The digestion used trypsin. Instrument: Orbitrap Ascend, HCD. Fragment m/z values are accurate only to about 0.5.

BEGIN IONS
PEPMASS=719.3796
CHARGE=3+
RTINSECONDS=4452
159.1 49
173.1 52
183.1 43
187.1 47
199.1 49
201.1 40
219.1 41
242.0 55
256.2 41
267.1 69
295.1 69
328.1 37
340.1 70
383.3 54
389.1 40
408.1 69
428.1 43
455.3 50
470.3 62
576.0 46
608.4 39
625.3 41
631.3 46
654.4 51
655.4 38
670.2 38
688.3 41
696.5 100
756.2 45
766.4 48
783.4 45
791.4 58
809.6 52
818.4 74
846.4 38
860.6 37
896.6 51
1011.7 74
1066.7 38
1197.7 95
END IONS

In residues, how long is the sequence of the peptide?
The peptide has 18 residues.

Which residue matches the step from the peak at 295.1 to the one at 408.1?
It works out to 113.0, which fits leucine or isoleucine (L/I) (residue mass 113.1).

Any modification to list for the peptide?
Yep: a heavy SILAC label on K18.

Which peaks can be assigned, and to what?
159.1 (imm(W)) | 256.2 (y2) | 267.1 (a2) | 295.1 (b2) | 408.1 (b3) | 455.3 (y4) | 631.3 (b10^2) | 696.5 (y6) | 809.6 (y7) | 818.4 (y14^2) | 860.6 (b7) | 896.6 (y8) | 1011.7 (y9) | 1197.7 (y10)

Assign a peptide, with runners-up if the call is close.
{"YMLLPNQVWDSIIQQATK[+8.0142]": "99%"}

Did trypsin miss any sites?
No.